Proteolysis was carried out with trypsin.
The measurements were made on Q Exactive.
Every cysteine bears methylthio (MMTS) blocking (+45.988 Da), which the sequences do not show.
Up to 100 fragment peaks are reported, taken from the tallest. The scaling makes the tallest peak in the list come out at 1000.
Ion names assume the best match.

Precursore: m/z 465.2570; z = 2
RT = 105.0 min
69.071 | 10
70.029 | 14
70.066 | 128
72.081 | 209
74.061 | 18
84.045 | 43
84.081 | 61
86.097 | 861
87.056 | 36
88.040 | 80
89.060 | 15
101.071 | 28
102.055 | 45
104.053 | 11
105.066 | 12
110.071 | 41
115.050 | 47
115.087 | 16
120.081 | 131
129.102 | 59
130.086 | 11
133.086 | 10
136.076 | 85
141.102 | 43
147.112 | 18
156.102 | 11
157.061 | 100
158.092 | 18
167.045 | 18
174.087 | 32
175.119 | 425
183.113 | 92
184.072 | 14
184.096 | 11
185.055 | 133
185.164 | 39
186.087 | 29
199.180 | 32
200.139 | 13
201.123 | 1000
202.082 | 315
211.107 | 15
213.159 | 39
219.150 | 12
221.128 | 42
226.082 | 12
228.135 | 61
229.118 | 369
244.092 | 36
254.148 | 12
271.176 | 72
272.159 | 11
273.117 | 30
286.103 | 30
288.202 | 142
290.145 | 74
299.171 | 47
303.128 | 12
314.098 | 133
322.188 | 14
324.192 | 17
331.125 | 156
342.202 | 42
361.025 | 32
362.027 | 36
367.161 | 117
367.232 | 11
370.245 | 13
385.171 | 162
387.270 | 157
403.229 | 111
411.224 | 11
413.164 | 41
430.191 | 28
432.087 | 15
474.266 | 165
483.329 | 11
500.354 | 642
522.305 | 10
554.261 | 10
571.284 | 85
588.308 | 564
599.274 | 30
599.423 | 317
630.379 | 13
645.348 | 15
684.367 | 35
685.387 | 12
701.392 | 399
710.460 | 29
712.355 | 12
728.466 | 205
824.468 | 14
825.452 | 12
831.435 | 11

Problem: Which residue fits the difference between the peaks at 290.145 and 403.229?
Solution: Spacing 113.084 -> leucine or isoleucine (L/I), residue mass 113.084.

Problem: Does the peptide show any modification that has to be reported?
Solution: None to report.

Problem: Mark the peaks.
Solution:
immonium L/I 86.10
immonium N 87.06
a1+ 88.04
y1-NH3+ 158.09
y1+ 175.12
internal NA 186.09
internal LN-CO 200.14
a2+ 201.12
b2-H2O+ 211.11
internal LN 228.14
b2+ 229.12
y2-NH3+ 273.12
y2+ 290.15
internal LNA 299.17
b3-H2O+ 324.19
b3+ 342.20
y3+ 403.23
y4+ 474.27
y5-NH3+ 571.28
y5+ 588.31
y6-NH3+ 684.37
y6+ 701.39

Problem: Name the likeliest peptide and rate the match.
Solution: DLLNALDR, 0.99

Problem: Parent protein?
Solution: Ammonia transport outward protein 3 (ATO3, Q12359), residues 61 to 68.

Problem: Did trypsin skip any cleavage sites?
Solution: No, none.

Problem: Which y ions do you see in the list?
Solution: y1, y2, y3, y4, y5 and y6.